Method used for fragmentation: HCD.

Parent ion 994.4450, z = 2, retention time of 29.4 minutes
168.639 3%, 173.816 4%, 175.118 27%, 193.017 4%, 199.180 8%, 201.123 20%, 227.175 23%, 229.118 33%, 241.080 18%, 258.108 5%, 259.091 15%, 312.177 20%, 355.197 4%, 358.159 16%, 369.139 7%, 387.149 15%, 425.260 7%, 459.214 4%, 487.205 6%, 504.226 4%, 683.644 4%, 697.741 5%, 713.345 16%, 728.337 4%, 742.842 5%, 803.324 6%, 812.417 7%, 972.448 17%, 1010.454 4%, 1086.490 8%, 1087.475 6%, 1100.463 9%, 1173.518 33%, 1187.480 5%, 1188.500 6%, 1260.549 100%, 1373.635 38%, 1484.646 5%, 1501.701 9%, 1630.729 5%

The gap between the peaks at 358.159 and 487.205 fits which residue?
The step is 129.046; glutamate (E) has residue mass 129.043 and matches it.

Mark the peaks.
175.12 = y1; 312.18 = y2; 425.26 = y3; 713.35 = y5; 812.42 = y6; 972.45 = y7; 1086.49 = y8; 1173.52 = y9; 1260.55 = y10; 1373.64 = y11; 1501.70 = y12; 1630.73 = y13; 229.12 = b2; 358.16 = b3; 487.21 = b4; 728.34 = b6; 742.84 = y12-NH3++; 201.12 = a2; 241.08 = internal-EE-H2O; 258.11 = internal-EQ; 259.09 = internal-EE; 369.14 = internal-EEQ-H2O; 387.15 = internal-EEQ

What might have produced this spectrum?
VEEEQLSSNC(cam)VC(cam)QIHR
Conf.: 99%
Runners-up: nothing close

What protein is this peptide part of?
Replication protein A 70 kDa DNA-binding subunit (RPA1, P27694), residues 66 to 81.